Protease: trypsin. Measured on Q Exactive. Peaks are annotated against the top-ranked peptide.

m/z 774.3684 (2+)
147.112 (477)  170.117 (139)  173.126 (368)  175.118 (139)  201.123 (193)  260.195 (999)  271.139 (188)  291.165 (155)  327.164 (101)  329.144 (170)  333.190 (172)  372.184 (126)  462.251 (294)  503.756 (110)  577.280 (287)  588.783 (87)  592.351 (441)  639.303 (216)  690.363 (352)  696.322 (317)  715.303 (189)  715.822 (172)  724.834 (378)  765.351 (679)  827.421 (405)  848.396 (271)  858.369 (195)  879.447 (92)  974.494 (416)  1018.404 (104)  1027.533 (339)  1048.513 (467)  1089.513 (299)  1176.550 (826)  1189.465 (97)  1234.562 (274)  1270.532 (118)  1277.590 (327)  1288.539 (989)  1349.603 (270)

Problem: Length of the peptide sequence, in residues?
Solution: Length: 14 residues.

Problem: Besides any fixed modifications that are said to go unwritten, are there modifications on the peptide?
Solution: Modifications to report: none.

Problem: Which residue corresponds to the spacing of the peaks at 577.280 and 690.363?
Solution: Observed difference: 113.083. Matching residue: leucine or isoleucine (L/I). Residue mass: 113.084.

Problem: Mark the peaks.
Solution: y1 (147.112), y2 (260.195), y4 (462.251), y5 (577.280), y6 (690.363), y7 (827.421), y8 (974.494), y9 (1089.513), y10 (1176.550), y10^2 (588.783), y11 (1277.590), y11^2 (639.303), y12^2 (696.322), y13^2 (724.834), b3 (271.139), b4 (372.184), b8 (858.369), b12 (1288.539), y13-18^2 (715.822), b12-18 (1270.532)

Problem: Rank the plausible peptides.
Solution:
1. VGNTSDFHLDSDIK: 99%

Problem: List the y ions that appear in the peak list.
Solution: y1, y2, y4, y5, y6, y7, y8, y9, y10, y11, y12 and y13.